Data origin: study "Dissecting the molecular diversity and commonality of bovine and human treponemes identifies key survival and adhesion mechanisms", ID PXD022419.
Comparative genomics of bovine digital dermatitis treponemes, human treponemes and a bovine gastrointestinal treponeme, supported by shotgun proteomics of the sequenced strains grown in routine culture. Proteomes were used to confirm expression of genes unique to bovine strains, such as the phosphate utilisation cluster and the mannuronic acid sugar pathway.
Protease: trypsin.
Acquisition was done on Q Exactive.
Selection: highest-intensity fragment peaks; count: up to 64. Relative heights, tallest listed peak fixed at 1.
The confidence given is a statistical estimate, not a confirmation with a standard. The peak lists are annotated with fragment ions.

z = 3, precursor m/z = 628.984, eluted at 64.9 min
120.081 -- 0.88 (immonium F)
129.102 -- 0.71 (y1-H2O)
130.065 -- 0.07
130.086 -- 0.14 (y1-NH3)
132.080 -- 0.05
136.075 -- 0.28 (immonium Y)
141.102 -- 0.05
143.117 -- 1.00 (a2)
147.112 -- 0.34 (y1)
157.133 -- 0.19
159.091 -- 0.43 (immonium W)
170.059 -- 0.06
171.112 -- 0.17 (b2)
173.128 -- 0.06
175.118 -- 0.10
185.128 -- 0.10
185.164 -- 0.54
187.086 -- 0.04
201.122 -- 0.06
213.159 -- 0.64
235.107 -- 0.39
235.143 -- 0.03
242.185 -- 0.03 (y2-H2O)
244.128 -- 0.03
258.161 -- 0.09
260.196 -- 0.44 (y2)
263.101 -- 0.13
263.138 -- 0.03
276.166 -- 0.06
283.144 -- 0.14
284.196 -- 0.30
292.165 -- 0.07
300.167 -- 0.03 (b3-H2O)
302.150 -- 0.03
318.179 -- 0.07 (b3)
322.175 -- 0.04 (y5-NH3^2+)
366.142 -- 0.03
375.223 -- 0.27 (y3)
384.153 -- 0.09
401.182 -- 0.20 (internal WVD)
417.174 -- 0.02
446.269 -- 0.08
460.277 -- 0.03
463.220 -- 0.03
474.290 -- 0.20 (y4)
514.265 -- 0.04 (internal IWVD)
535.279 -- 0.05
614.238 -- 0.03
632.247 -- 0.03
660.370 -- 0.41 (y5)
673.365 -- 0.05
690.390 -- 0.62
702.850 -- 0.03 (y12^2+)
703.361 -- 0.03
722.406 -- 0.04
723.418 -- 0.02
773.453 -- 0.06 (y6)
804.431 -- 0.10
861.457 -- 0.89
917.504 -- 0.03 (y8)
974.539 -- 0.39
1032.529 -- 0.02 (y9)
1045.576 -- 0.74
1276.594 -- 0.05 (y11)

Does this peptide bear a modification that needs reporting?
No, nothing to report.

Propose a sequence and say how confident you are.
GIFYKDEDGSIWVDLK (confidence 99%)
Another precursor seems to contribute: VLAIGNPFGLTR (2+, m/z 629.37): 175.118 y1; 213.159 b2; 276.166 y2; 284.196 b3; 446.269 y4; 690.390 y6; 804.431 y7; 861.457 y8; 974.539 y9; 1045.576 y10